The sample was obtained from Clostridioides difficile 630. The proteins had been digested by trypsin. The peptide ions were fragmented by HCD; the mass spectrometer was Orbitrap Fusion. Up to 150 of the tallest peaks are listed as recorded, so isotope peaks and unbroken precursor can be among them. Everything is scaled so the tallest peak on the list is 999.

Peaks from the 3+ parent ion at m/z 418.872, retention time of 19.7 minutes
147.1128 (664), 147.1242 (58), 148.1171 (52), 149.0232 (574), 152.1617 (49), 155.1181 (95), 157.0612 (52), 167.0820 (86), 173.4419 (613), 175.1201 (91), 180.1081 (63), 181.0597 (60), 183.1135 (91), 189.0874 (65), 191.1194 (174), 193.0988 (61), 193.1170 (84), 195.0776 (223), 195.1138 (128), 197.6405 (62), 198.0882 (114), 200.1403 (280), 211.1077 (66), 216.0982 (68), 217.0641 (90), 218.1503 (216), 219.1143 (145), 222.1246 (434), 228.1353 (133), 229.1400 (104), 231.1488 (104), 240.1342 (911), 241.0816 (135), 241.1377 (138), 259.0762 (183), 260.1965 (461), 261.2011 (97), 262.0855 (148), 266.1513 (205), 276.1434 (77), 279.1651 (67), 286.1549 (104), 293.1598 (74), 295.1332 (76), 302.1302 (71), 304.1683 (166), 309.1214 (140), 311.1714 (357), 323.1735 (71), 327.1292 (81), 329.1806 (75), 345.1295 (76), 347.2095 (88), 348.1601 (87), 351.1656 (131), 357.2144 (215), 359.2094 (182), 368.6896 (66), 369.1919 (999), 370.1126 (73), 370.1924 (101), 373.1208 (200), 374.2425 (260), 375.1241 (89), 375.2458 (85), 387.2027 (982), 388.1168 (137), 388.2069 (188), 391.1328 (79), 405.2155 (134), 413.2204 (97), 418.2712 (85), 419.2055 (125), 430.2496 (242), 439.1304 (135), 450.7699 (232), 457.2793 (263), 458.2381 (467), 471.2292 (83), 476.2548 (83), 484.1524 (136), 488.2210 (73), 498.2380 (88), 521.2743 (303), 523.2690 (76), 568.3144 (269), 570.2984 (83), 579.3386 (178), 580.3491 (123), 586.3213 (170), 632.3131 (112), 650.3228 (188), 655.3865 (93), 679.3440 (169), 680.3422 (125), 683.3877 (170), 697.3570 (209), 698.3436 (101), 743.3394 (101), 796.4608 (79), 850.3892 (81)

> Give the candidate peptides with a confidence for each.
EKFAEEM(+15.99)NLK (99%)

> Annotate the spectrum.
y1 = 147.1128 | y1 13C = 148.1171 | b2-H2O = 240.1342 | b2-H2O 13C = 241.1377 | y2 = 260.1965 | y2 13C = 261.2011 | internal KFA = 347.2095 | y3-NH3 = 357.2144 | y3 = 374.2425 | y3 13C = 375.2458 | b3-H2O = 387.2027 | b3-H2O 13C = 388.2069 | b3 = 405.2155 | y4-CH4SO = 457.2793 | b4-H2O = 458.2381 | b4 = 476.2548 | y4 = 521.2743 | y5-CH4SO = 586.3213 | y5-H2O = 632.3131 | y5 = 650.3228 | y7 = 850.3892

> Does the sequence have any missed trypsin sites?
The chain stayed uncut after K2, which makes 1.

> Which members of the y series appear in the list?
y1, y2, y3, y4, y5 and y7.

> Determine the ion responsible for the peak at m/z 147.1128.
m/z 147.1128, ion y1, the last residue (K), charge 1+.

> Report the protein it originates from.
Ornithine cyclodeaminase (CD630_05440, Q188Y6), residues 166 to 175.